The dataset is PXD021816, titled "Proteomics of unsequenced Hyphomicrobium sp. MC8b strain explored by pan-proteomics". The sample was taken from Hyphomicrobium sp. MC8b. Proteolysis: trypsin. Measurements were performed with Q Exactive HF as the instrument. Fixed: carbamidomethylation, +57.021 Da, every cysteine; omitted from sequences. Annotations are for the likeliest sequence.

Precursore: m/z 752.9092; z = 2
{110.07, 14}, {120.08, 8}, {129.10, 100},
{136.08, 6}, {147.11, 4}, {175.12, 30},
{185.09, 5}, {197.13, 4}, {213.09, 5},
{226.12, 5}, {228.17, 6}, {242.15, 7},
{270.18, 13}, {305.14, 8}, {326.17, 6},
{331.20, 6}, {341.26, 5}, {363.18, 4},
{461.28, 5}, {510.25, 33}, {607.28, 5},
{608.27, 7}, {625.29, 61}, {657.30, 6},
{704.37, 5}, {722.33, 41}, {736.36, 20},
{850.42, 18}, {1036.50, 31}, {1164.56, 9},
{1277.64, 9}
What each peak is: y1 +R (175.12) | y3 +GM (363.18) | y4 +F (510.25) | y6 +PD (722.33) | y7 +K (850.42) | y8 +W (1036.50) | y9 +Q (1164.56) | y10 +L (1277.64) | b2 +VK (228.17) | b3 +L (341.26) | imm. F (120.08)
Candidate peptides: {"VKLQWKPDFGMR": 0.98}
Mods: none
Formula: C70H109N19O16S
Calculated monoisotopic mass: 1503.8020 Da
Explained intensity: 40%
Cleavage: one end was not made by the enzyme
Residues whose order the peaks leave open: V1-K2, P7-D8, G10-M11